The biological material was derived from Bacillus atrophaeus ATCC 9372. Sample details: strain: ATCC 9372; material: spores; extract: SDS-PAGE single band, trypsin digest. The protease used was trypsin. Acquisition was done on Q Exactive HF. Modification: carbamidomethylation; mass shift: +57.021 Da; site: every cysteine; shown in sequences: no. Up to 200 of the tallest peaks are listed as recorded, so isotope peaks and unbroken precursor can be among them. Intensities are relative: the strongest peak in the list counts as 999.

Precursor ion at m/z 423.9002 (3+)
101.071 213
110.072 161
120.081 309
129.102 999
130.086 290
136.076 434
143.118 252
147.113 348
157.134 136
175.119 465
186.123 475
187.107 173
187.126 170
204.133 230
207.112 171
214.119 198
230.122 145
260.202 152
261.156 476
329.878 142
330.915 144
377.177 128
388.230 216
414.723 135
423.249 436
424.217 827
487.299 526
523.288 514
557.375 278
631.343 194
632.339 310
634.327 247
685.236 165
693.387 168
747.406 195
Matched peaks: 147.113 [y1] | 204.133 [y2] | 261.156 [y3] | 523.288 [y5] | 693.387 [y7] | 634.327 [b6] | 747.406 [b7] | 129.102 [y1-H2O] | 130.086 [y1-NH3] | 186.123 [y2-H2O] | 187.107 [y2-NH3] | 136.076 [Y immonium]
Proposed sequence: M[+15.9949]KTSLGLVYGGK (confidence 99%)
Calculated monoisotopic mass: 1268.6799 Da
Mass error: -0.9 ppm
Explained intensity: 44%
Cleavages seen: 6 of 11
Protein match: D-alanine--D-alanine ligase (ddl, A0ABM5M4P5)
Position in protein: 1-12
Neutral mass: 1268.679 Da
Order not fixed by the main ion series: M1-L5, V8-Y9